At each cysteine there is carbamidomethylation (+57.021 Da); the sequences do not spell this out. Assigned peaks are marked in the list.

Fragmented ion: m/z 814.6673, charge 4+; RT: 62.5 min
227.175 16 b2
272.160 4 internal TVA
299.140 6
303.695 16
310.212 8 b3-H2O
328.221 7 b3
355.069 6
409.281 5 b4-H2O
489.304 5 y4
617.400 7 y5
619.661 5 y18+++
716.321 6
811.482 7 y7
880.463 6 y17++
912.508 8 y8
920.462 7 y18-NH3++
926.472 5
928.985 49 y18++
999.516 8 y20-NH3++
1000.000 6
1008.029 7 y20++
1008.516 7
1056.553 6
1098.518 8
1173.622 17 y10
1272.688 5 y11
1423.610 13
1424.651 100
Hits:
1. LLTVAGNSANNWGTPGSNGATVNFTGHKQTLK, 90%
Modified residues: none
Monoisotopic mass: 3254.6432 Da
Share of listed intensity explained: 49%
Bonds covered: 11 of 31
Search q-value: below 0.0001
Protein's organism: Streptococcus mutans

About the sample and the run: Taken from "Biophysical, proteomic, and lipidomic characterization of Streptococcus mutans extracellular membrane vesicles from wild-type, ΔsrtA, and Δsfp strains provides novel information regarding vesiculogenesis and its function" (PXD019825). The biological source of the sample is Streptococcus mutans serotype C. The sample: material: cytoplasmic membrane; medium: Terleckyj defined medium; genotype: sfp deletion. The peptides result from digestion with trypsin. Instrument of acquisition: Q Exactive HF.